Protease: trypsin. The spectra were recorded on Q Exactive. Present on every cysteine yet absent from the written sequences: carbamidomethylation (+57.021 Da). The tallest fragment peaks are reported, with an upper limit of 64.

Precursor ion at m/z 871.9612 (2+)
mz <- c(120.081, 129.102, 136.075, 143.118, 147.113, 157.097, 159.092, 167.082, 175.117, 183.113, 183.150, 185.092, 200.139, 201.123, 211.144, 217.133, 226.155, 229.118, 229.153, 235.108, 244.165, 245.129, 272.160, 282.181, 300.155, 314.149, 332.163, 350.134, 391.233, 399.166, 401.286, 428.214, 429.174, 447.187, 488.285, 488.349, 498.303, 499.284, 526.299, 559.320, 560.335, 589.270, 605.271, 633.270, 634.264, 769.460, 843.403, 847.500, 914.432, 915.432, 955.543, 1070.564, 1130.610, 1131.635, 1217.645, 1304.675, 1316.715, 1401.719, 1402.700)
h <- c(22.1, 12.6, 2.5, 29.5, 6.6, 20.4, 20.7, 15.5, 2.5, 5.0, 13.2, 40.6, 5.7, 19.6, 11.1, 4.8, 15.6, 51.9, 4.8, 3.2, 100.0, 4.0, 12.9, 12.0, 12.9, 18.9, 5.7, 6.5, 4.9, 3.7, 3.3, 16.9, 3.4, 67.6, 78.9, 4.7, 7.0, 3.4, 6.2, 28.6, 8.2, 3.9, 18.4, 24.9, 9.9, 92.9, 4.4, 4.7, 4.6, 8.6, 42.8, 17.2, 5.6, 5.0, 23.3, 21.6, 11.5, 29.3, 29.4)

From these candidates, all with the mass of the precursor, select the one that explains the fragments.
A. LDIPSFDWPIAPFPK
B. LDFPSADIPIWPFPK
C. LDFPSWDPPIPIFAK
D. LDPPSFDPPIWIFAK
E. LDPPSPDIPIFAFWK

Answer A: LDIPSFDWPIAPFPK.

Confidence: 0.99
Annotation:
ion	m/z
y2	244.165
y7	769.460
y4	488.285
int PSFD	447.187
b2	229.118
y8	955.543
int PS	185.092
y12	1401.719
y5	559.320
int PSFDW	633.270
y10	1217.645
imm F	120.081
y11	1304.675
imm W	159.092
int PS-CO	157.097
a2	201.123
int PSF-H2O	314.149
y9	1070.564
y2-H2O	226.155
int PS-H2O	167.082
int IP-CO	183.150
y1-H2O	129.102
int PIA	282.181
int IP	211.144
y1	147.113
int SFD	350.134
int PIAPF	526.299
int PSF	332.163
y3	391.233
int PF-CO	217.133
int PF	245.129
int DWP	399.166
int SF	235.108